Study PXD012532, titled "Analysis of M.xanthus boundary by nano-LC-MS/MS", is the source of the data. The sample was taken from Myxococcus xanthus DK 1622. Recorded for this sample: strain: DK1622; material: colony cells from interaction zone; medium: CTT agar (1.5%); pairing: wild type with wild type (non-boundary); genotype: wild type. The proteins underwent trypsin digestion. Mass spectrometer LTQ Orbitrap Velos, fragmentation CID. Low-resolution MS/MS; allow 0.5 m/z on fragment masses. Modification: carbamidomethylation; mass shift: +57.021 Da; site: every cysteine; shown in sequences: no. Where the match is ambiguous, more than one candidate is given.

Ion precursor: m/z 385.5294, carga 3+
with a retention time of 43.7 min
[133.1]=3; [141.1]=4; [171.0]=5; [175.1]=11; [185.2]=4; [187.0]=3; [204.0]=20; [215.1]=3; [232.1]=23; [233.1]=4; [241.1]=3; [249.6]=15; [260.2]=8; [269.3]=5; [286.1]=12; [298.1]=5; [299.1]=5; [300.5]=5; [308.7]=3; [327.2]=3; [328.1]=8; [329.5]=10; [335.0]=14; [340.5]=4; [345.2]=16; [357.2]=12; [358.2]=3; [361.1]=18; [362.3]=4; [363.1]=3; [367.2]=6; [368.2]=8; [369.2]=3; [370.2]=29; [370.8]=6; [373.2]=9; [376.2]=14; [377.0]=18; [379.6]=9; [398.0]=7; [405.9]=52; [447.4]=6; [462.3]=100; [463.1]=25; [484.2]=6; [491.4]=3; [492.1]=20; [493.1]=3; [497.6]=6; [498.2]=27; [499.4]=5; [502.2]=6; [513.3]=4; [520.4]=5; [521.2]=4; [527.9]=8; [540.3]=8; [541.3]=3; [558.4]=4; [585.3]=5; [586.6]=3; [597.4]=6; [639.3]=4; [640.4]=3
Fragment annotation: 133.1 [a1]; 175.1 [y1]; 204.0 [a2]; 232.1 [b2]; 249.6 [y4++]; 286.1 [y2-H2O]; 329.5 [b7++]; 335.0 [y6++]; 345.2 [b3]; 361.1 [y3]; 362.3 [y3 isotope]; 370.2 [y7++]; 379.6 [prec-H2O+++]; 405.9 [y8++]; 462.3 [y9++]; 498.2 [y4]; 499.4 [y4 isotope]; 597.4 [y5]
Likeliest peptide: CALAAAVHGER
Estimated confidence: 0.99
Next best: nothing close
Mods: only the fixed ones
Formula: C47H79N17O15S
Theoretical neutral mass: 1153.5662 Da
Precursor mass error: +0.1 ppm
Share of listed intensity explained: 57%
Protein match: Tetratricopeptide repeat protein (MXAN_0945, Q1DDR7)
Taxon: Myxococcus xanthus